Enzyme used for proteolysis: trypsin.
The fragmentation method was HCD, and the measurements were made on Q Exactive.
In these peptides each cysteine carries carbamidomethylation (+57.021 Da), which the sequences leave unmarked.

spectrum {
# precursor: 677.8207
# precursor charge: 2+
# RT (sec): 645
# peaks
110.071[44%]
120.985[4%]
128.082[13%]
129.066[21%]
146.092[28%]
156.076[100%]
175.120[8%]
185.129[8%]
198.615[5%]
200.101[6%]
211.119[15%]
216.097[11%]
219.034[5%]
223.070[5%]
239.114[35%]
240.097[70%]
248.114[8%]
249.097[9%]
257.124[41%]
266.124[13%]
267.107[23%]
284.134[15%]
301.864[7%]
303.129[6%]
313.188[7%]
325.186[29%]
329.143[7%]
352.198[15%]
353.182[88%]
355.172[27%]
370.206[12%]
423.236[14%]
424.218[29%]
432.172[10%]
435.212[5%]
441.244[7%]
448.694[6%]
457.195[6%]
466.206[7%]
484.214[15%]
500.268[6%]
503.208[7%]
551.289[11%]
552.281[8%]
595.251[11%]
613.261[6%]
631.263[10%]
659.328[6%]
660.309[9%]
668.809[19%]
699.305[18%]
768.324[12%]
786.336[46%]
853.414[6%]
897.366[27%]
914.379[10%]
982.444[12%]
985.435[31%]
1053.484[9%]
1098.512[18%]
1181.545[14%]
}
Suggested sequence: QQLAQSSQEAQH
Probability: 99%
PTMs: none | Elemental formula: C54H87N19O22 | Precursor error: -0.3 ppm
Peaks accounted for:
* 110.071 = H immonium
* 156.076 = y1
* 185.129 = internal-LA
* 200.101 = internal-AQ
* 216.097 = internal-QS
* 239.114 = b2-18
* 240.097 = b2-17
* 257.124 = b2
* 266.124 = y2-18
* 267.107 = y2-17
* 284.134 = y2
* 303.129 = internal-QSS
* 313.188 = internal-QLA
* 329.143 = internal-QEA
* 352.198 = b3-18
* 353.182 = b3-17
* 355.172 = y3
* 370.206 = b3
* 423.236 = b4-18
* 424.218 = b4-17
* 432.172 = internal-SSQE
* 441.244 = b4
* 448.694 = y8-18^2
* 466.206 = y4-18
* 484.214 = y4
* 551.289 = b5-18
* 552.281 = b5-17
* 595.251 = y5-17
* 668.809 = p-18^2
* 699.305 = y6
* 768.324 = y7-18
* 786.336 = y7
* 853.414 = b8-18
* 897.366 = y8-17
* 985.435 = y9
* 1053.484 = b10-18
* 1098.512 = y10
* 1181.545 = b11-18